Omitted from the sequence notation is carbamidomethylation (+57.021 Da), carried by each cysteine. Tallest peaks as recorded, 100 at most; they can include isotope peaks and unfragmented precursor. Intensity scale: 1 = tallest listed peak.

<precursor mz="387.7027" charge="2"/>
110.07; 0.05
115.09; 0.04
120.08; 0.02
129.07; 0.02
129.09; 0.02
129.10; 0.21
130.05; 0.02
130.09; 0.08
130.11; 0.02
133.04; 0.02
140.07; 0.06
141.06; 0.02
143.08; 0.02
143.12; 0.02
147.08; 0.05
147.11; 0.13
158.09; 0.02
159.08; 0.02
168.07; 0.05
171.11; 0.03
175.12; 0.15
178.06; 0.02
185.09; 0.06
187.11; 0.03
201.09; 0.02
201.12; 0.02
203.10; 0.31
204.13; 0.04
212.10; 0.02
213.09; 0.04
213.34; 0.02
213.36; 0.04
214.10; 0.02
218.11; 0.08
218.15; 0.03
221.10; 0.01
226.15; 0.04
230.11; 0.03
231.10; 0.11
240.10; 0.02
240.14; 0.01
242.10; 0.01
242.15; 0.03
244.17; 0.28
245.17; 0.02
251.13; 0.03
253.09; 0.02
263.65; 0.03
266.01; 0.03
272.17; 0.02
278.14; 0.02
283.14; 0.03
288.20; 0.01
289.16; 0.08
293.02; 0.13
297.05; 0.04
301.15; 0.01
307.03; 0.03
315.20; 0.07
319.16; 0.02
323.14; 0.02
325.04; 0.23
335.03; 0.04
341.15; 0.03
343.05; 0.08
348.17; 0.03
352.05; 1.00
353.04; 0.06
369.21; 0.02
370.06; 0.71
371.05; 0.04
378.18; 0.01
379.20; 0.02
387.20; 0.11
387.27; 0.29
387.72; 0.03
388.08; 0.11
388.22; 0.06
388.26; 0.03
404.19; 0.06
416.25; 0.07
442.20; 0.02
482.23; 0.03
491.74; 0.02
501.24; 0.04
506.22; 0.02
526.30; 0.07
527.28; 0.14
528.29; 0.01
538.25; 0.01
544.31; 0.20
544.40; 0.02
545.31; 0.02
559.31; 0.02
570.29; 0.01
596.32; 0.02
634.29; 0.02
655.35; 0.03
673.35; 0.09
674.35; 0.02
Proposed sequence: TEQTAPK (almost certain, 99%)
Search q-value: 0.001
Measured neutral mass: 773.391 Da
Order taken from the database: none
Labelled peaks: 129.10 y1-H2O, 130.09 y1-NH3, 130.11 y1-H2O M+1, 147.11 y1, 203.10 a2, 213.09 b2-H2O, 226.15 y2-H2O, 231.10 b2, 244.17 y2, 245.17 y2 M+1, 263.65 y5-H2O^2+, 283.14 QTA-H2O internal, 301.15 QTA internal, 315.20 y3, 341.15 b3-H2O, 416.25 y4, 442.20 b4-H2O, 526.30 y5-H2O, 527.28 y5-NH3, 528.29 y5-NH3 M+1, 544.31 y5, 655.35 y6-H2O, 673.35 y6

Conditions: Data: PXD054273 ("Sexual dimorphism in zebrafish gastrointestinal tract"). The origin of the sample is Danio rerio. Recorded for this sample: material: gastrointestinal tract. Protease: trypsin. Data were collected with HCD fragmentation on Q Exactive HF.